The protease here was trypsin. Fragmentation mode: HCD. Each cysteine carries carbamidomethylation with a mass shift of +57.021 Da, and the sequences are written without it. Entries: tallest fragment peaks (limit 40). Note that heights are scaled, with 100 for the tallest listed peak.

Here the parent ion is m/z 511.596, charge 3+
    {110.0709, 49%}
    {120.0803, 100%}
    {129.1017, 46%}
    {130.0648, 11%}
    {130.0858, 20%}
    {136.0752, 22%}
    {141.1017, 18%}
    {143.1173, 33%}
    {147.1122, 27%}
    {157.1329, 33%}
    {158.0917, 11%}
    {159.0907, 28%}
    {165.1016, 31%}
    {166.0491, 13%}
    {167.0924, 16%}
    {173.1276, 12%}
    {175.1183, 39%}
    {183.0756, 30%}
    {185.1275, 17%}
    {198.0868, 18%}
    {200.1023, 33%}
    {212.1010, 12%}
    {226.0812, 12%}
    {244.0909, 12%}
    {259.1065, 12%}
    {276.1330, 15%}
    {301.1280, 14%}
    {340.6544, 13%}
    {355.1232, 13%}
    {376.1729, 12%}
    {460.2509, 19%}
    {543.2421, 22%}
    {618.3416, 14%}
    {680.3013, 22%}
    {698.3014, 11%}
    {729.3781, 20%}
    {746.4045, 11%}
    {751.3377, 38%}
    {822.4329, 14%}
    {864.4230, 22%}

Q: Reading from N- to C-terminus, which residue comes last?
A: Arginine (R).

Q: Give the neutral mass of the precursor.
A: The calculation (m/z − 1.00728) × 3 returns 1531.766 Da.

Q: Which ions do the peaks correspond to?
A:
175.1183  y1 +R
543.2421  y4 +CHA
680.3013  y5 +H
340.6544  y5++
751.3377  y6 +A
376.1729  y6++
864.4230  y7 +I
185.1275  b2 +LA
158.0917  y1-NH3
157.1329  a2
110.0709  imm. H

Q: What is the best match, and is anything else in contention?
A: LAQNELIAHCHAR (almost certain)